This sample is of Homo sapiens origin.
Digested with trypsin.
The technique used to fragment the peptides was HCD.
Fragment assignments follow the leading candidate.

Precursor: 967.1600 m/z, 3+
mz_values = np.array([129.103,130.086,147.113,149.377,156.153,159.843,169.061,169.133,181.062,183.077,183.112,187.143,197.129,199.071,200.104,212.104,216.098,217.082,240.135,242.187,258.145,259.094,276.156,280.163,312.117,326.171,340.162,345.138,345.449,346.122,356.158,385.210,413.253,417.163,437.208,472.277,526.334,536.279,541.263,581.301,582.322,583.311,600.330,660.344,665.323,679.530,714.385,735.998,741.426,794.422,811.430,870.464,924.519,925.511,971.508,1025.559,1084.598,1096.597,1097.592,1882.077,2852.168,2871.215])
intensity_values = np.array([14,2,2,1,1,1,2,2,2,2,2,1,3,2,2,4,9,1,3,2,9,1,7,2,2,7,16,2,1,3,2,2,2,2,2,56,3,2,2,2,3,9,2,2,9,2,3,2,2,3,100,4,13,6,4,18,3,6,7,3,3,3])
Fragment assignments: 147.113 = y1; 276.156 = y2; 472.277 = y4; 600.330 = y5; 714.385 = y6; 811.430 = y7; 924.519 = y8; 1025.559 = y9; 1096.597 = y10; 242.187 = b2; 526.334 = b5; 741.426 = b7; 870.464 = b8; 971.508 = b9; 1084.598 = b10; 129.103 = y1-H2O; 130.086 = y1-NH3; 258.145 = y2-H2O; 582.322 = y5-H2O; 583.311 = y5-NH3; 169.133 = PV-CO internal; 197.129 = PV internal; 199.071 = SE-H2O internal; 200.104 = QA internal; 212.104 = PN internal; 216.098 = SQ internal; 217.082 = SE internal; 259.094 = EE internal; 326.171 = PVE internal; 340.162 = PNQ internal; 345.138 = SQE internal; 346.122 = SEE internal; 413.253 = KGQV internal; 417.163 = SEEA internal; 536.279 = PNQPV internal; 665.323 = PNQPVE internal; 1097.592 = y10 iso1
Plausible peptides:
* LKGQVSQETLSEEASSQATLPNQPVEK at M+1 | probable
Formula: C122H204N34O47
Calculated mass: 2897.4618 Da
Protein match: Fanconi anemia group I protein (FANCI, Q9NVI1)
Taxon: Homo sapiens
Measured neutral mass: 2898.458 Da (M+1 peak)